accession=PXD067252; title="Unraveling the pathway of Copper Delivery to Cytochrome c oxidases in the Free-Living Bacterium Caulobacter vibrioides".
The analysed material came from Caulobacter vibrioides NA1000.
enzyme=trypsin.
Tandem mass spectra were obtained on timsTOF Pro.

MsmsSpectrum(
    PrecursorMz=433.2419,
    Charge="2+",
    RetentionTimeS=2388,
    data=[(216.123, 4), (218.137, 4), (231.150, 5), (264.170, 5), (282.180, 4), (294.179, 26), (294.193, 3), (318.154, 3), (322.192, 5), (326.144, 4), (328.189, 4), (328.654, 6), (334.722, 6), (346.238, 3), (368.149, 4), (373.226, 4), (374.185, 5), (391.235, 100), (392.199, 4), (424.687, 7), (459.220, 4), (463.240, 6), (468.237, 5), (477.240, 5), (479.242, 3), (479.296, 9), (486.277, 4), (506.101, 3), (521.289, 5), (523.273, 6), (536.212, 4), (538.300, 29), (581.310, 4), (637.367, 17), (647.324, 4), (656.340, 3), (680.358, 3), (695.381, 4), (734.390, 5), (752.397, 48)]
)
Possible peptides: {"IDVFPFK": 0.99}
Mods: none
Formula: C44H64N8O10
Precursor error: -6.1 ppm
Cleavages seen: 5 of 6
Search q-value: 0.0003
Protein match: DNA topoisomerase 4 subunit A (parC, O54478)
Protein positions: 612-618
Measured neutral mass: 864.469 Da
Cleavage: one end was not made by the enzyme
Order not fixed by the main ion series: F6-K7
Fragment ions: {"y2": 294.179, "b3": 328.189, "y3-H2O": 373.226, "y3": 391.235, "internal FPF": 392.199, "internal DVFP": 459.220, "y4": 538.300, "y5": 637.367, "y6-H2O": 734.390, "y6": 752.397}